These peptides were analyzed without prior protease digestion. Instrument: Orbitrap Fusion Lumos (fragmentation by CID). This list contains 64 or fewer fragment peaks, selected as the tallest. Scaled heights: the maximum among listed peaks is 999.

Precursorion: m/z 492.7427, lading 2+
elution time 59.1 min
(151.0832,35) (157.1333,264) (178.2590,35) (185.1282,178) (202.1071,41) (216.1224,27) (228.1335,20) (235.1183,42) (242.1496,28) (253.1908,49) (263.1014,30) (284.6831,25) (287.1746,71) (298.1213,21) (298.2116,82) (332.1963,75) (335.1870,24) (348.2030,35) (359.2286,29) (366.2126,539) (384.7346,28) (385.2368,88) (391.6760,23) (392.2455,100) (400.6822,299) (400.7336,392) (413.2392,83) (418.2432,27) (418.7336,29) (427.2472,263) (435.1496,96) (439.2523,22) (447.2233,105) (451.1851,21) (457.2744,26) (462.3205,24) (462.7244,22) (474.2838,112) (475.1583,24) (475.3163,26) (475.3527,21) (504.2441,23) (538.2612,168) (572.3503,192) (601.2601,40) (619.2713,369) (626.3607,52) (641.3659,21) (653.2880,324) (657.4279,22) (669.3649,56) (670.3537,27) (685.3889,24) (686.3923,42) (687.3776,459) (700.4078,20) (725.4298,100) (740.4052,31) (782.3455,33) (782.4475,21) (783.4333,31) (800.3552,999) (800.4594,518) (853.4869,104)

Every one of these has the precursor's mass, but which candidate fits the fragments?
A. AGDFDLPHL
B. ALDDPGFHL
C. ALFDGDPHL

Choice C (ALFDGDPHL). Looking at matched b and y ions, we get 2 for A, 3 for B and 10 for C.

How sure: firm
Explained peaks: a2 157.1333; b2 185.1282; PH internal 235.1183; FD internal 263.1014; b3 332.1963; y3-H2O 348.2030; y3 366.2126; y7-H2O++ 391.6760; y7++ 400.6822; FDGD internal 435.1496; b4 447.2233; b5 504.2441; y5 538.2612; b6-H2O 601.2601; b6 619.2713; y6 653.2880; y7-H2O 782.3455; y7 800.3552
Likely interfering peptide: ALLDGRVQL, 2+, precursor 492.80. Ions: b3 298.2116; y3 359.2286; b4 413.2392; y5 572.3503; b6 626.3607; y6 687.3776; b7 725.4298; y7 800.4594; b8 853.4869